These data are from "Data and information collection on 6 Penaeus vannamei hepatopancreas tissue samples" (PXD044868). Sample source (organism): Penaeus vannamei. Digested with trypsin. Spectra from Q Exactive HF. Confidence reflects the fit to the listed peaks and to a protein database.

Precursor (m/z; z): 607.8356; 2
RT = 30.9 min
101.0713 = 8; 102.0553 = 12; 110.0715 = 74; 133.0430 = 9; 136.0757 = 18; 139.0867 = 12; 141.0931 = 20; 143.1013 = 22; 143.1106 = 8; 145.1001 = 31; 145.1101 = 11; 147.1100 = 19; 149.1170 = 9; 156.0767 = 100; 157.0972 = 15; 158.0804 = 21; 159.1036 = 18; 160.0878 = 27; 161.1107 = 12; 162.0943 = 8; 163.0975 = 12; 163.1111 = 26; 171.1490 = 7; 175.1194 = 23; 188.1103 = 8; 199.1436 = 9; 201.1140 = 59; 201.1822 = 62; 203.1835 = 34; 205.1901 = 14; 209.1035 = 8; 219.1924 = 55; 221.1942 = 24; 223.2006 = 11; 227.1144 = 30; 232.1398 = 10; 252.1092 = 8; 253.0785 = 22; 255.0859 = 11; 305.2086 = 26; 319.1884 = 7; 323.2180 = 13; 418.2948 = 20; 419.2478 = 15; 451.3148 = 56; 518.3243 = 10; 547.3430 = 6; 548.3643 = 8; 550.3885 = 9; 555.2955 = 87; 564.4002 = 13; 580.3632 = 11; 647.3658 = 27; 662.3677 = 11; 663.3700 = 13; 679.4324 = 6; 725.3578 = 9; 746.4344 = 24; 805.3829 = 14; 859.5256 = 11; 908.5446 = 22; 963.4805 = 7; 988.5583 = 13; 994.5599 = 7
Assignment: [+304.2054]-NVEVLEAH
Conf.: near certain
Molecular formula: C46[13C]7H87N14[15N]O17 | Calculated monoisotopic mass: 1213.6610 Da | Share of listed intensity explained: 23% | Protein match: Putative cysteine proteinase (C7M84_013855, A0A3R7QHX6) | Protein positions: 849-856 | Organism: Penaeus vannamei | Precursor neutral mass: 1213.657 Da | Order taken from the database: N1-V2
Interpreted peaks: 156.0767: y1, 110.0715: immonium H, 227.1144: y2, 647.3658: b3, 746.4344: b4, 988.5583: b6, 102.0553: immonium E, 859.5256: b5, 518.3243: b2, 209.1035: y2-H2O